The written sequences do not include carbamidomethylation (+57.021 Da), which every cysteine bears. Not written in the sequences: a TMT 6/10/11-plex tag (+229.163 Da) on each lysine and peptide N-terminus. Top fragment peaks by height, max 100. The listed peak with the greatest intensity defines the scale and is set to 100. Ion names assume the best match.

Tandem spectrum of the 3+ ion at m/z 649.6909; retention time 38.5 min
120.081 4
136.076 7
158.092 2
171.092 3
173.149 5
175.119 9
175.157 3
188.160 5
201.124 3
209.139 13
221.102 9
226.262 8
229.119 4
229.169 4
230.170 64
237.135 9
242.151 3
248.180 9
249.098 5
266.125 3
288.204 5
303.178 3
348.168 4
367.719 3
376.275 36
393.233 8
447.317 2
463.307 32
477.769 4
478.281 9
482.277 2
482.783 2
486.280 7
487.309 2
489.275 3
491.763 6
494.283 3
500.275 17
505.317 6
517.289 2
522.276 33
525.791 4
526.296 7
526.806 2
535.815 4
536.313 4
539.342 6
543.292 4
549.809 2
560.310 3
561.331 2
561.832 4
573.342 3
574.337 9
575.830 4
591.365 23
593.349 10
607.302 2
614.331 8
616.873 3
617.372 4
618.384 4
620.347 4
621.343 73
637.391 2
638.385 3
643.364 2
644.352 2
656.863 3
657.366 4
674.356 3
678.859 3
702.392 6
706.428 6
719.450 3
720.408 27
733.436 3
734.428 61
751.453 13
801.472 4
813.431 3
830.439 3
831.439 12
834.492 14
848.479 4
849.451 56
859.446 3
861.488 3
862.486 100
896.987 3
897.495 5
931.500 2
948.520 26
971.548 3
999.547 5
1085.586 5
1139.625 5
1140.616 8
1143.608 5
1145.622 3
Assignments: 136.076 (immonium Y) | 201.124 (internal EV-CO) | 209.139 (internal HV-CO) | 229.119 (internal EV) | 230.170 (tag ion) | 237.135 (internal HV) | 242.151 (internal IQ) | 266.125 (internal QH) | 376.275 (y1) | 393.233 (b1) | 463.307 (y2) | 478.281 (internal VIQH) | 491.763 (b6-NH3++) | 494.283 (a2) | 500.275 (b6++) | 522.276 (b2) | 543.292 (y7++) | 549.809 (b7++) | 574.337 (y3-NH3) | 591.365 (y3) | 593.349 (a3) | 614.331 (b8++) | 621.343 (b3) | 678.859 (b9++) | 702.392 (y4-H2O) | 706.428 (a4) | 720.408 (y4) | 734.428 (b4) | 831.439 (y5-H2O) | 834.492 (a5) | 849.451 (y5) | 862.486 (b5) | 931.500 (y6-NH3) | 948.520 (y6) | 971.548 (a6) | 999.547 (b6) | 1085.586 (y7)
Match: YEVIQHVEEQSK (very high, 99%)
Modifications: only the fixed ones | Formula: C81[13C]8H141N19[15N]2O27 | Calculated monoisotopic mass: 1946.0515 Da | Precursor mass error: -0.3 ppm | Taxon: Homo sapiens | Measured neutral mass: 1946.051 Da

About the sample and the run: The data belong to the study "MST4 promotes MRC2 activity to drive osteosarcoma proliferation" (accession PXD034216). This one is from Homo sapiens. Recorded for this sample: strain: SaOS-2; material: osteosarcoma cells; tmt mix: MST4 overexpression and empty vector control, three replicates each. The digest was prepared with trypsin. Data were collected with HCD fragmentation on Orbitrap Fusion.